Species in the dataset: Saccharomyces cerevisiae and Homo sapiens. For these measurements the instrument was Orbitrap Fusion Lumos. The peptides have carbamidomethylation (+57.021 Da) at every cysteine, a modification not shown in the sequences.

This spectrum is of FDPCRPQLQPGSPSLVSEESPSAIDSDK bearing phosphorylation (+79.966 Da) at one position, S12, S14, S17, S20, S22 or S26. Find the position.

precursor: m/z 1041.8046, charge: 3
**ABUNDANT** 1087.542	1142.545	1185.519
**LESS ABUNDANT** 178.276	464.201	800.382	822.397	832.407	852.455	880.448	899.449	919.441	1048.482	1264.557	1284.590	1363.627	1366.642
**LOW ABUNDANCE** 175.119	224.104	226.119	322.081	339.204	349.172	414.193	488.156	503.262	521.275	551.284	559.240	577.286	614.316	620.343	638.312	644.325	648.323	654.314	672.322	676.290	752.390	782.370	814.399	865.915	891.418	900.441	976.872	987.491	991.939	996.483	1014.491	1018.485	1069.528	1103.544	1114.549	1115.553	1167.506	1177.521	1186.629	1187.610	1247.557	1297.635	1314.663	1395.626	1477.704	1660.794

FDPCRPQLQPGS(+79.97)PSLVSEESPSAIDSDK, with S12 as the site. The site that agrees with y_15++ at 782.370 and y_16+ at 1660.794 is S12 and not S14. Evidence: y_15++ at 782.370, y_12+ at 1264.557 and y_13+ at 1363.627. Fits S12. Does not fit S17. Putting the modification on S12 matches y_9+ at 919.441, y_12+ at 1264.557 and y_13+ at 1363.627; putting it on S20 does not.

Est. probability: 0.90
Other contenders: FDPCRPQLQPGSPS(+79.97)LVSEESPSAIDSDK (prob. 0.10)
Assigned peaks, taking the likeliest candidate: int PGS(+79.97) = 322.081, int PQL = 339.204, y_3+ = 349.172, int PCR = 414.193, y_4+ = 464.201, y_5+ = 577.286, y_6+ = 648.323, b_5+ = 676.290, int PCRPQL = 752.390, y_15++ = 782.370, y_8-H2O+ = 814.399, y_8+ = 832.407, y_9+ = 919.441, b_8-H2O+ = 996.483, b_8+ = 1014.491, y_10+ = 1048.482, a_9+ = 1114.549, a_9+ isotope = 1115.553, b_9+ = 1142.545, y_11+ = 1177.521, y_12+ = 1264.557, y_13+ = 1363.627, y_16+ = 1660.794